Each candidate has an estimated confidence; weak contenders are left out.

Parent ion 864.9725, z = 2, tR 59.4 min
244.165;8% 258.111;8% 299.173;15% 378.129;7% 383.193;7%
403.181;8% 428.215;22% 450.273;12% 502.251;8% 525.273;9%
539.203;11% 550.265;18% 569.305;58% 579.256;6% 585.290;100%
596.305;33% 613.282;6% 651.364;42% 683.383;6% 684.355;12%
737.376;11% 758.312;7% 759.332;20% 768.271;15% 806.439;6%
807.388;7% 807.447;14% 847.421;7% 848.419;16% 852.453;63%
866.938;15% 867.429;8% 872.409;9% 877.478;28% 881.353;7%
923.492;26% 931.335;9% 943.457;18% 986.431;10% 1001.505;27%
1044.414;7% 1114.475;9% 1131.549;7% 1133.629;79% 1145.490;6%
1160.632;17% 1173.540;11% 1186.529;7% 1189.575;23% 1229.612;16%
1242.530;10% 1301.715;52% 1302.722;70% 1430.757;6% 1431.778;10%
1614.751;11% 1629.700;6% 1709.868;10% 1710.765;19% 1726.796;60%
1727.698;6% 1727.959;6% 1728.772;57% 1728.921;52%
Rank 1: GLQEPAPLAPSVPEAPR
Confidence: 90%
Modifications: none
Calculated monoisotopic mass: 1727.9206 Da
Share of listed intensity explained: 46%
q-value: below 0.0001
Protein: Microtubule-associated serine/threonine-protein kinase 1 (MAST1, Q9Y2H9)
Protein's organism: Homo sapiens
Order taken from the database: G1-Q3, P7-L8, P10-V12, P13-R17
Fragment matches:
mz,ion
299.173,b3
428.215,b4
450.273,int PAPLA
525.273,b5
569.305,y5
596.305,b6
651.364,y13²⁺
806.439,b8
852.453,y8
877.478,b9
923.492,y9
1133.629,y11
1160.632,b12
1301.715,y13
1302.722,y13 M+1
1430.757,y14
1728.921,parent

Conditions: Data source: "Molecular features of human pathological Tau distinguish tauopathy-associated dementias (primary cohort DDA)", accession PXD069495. Sample: Homo sapiens. Sample conditions: material: cerebral cortex; clinical group: chronic traumatic encephalopathy; extract: sarkosyl-insoluble fraction. Protease used: trypsin. Acquisition instrument: timsTOF Pro.